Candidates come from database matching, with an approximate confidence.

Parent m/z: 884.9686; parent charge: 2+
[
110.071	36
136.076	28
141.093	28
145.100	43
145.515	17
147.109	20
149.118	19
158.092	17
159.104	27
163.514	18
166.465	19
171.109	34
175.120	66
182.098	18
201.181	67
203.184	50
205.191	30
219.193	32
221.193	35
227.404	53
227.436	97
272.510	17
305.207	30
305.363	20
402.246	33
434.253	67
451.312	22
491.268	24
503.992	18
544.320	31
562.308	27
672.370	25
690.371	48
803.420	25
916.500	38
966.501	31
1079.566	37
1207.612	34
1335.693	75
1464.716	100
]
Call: [+304.2054]-EGAQYLMQAAGLGR
Estimated confidence: 99%
Theoretical neutral mass: 1767.9245 Da; Residues the ladder does not order: G11-G13
Labelled peaks: y1 +R at 175.120, y4 +GLG at 402.246, y6 +AA at 544.320, y7 +Q at 672.370, y8 +M at 803.420, y9 +L at 916.500, y10 +Y at 1079.566, y11 +Q at 1207.612, y13 +GA at 1335.693, b1 +[+304.2054]-E at 434.253, b2 +G at 491.268, b3 +A at 562.308, b4 +Q at 690.371, b6 +YL at 966.501, y1-17 at 158.092, Imm-Y at 136.076

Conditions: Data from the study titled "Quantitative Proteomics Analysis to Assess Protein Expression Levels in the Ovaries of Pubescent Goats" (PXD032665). The material is from Capra hircus. Recorded for this sample: strain: Anhui white goat; material: ovary; itraq mix: prepubertal and pubertal ovaries. For digestion, trypsin was used. Measurements were performed with Q Exactive HF as the instrument.